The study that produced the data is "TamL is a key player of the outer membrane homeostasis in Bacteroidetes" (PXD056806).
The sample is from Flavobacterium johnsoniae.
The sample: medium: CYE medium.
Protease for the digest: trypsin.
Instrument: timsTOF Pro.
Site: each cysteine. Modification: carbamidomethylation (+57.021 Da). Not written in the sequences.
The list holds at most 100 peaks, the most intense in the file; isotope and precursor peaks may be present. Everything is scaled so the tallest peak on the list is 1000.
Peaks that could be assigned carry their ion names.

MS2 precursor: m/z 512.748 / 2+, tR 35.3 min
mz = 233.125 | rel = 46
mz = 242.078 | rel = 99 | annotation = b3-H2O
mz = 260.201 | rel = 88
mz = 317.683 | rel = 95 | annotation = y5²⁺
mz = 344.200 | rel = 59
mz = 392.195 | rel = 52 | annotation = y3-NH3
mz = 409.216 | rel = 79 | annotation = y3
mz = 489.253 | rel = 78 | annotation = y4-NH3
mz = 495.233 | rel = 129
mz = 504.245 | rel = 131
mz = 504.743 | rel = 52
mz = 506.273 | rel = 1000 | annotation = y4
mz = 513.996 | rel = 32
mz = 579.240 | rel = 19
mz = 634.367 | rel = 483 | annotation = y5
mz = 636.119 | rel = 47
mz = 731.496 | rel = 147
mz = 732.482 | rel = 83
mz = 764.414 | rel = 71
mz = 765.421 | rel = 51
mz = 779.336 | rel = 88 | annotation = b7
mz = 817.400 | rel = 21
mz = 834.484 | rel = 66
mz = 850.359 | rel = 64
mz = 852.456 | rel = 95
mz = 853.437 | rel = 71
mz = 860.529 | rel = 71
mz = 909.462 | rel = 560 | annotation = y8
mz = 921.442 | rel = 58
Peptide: DGSMKPYAR
Assignment confidence: very strong, 99%
Close rivals: none
Calculated mass: 1023.4808 Da | Share of listed intensity explained: 64% | Bonds covered: 5 of 8 | Protein's organism: Flavobacterium johnsoniae | Termini: one end was not made by the enzyme | Residues whose order the peaks leave open: G2-M4, A8-R9